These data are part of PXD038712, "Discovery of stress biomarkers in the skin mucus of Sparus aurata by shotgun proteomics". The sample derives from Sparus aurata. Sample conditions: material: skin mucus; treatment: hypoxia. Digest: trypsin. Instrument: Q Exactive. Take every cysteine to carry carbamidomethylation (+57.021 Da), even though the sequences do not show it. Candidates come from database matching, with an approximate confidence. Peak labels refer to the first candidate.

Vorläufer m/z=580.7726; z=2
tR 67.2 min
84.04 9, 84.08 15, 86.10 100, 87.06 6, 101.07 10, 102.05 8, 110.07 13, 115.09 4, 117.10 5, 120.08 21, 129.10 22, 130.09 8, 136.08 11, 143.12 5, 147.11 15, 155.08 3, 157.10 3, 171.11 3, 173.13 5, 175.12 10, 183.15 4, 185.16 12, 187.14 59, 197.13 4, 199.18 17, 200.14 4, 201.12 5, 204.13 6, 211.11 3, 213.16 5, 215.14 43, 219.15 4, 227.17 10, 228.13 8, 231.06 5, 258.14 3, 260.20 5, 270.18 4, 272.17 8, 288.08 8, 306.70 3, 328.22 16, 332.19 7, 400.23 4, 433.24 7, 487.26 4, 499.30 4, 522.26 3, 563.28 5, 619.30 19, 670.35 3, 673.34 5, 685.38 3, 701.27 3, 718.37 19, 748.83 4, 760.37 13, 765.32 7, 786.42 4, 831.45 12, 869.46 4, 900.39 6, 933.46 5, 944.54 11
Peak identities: 175.12 -> y1; 272.17 -> y2; 400.23 -> y3; 487.26 -> y4; 673.34 -> y5; 760.37 -> y6; 231.06 -> b2; 288.08 -> b3; 258.14 -> int GLS; 84.04 -> imm Q-NH3; 86.10 -> imm L/I; 101.07 -> imm Q
Interpretation: DDGLSWSQPR, probability 0.99
Mods: none
Precursor mass error: +4.2 ppm
Protein match: Sialidase-1 (NEU1, A0A671WYB5)
Position in protein: 163-172
Precursor neutral mass: 1159.531 Da
Order not shown by the fragments: none